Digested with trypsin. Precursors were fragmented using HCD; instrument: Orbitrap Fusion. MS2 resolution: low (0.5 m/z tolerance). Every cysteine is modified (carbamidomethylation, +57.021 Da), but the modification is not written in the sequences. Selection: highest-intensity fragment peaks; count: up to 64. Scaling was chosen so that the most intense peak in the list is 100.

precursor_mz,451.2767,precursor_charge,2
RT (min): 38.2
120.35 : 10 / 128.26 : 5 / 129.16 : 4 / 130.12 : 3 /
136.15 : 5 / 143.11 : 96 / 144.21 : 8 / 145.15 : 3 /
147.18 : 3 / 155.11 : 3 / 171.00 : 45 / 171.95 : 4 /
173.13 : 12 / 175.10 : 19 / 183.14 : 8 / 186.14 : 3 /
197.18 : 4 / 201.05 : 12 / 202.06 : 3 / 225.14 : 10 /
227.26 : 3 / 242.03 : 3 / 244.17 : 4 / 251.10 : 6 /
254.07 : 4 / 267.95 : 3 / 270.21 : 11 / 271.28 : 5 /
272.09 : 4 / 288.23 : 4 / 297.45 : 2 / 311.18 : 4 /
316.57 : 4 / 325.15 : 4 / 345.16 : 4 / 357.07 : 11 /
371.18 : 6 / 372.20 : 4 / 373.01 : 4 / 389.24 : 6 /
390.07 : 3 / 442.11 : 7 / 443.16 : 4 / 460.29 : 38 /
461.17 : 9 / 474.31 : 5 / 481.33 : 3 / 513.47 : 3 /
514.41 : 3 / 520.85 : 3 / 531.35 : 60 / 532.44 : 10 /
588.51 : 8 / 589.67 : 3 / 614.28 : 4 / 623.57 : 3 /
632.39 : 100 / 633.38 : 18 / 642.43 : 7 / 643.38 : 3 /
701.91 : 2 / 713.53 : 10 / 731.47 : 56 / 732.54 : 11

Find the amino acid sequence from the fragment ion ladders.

Precursor neutral mass is 900.539 Da (m/z 451.2767, charge state 2+).

In the y series, reading runs from the C-terminus and begins at water plus a proton (19.018):
y1 175.10: +156.08 = R
y2 288.23: +113.13 = L/I
y3 389.24: +101.01 = T
y4 460.29: +71.05 = A
y5 531.35: +71.06 = A
y6 632.39: +101.04 = T
y7 731.47: +99.08 = V
MH+ minus the last y ion: 170.08 = possibly A + V, or G + L/I (order not shown)

b ions in order from the N-terminus, measured from a proton (1.007):
b2 171.00: +169.99 = possibly A + V, or G + L/I (order not shown)
b3 270.21: +99.21 = V
b4 371.18: +100.97 = T

Reading, N- to C-terminus: [gap 169.99]VTAATLR (unresolved stretches are given as masses). L is written for L/I.

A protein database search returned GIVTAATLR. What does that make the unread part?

GI weighs 170.106, for the gap of 169.99.
The whole peptide comes to 900.539 Da, against 900.539 measured.

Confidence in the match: 0.99
Marked peaks: 143.11 a2, 171.00 b2, 175.10 y1, 270.21 b3, 288.23 y2, 371.18 b4, 389.24 y3, 460.29 y4, 461.17 y4 isotope, 531.35 y5, 532.44 y5 isotope, 632.39 y6, 633.38 y6 isotope, 713.53 y7-18, 731.47 y7, 732.54 y7 isotope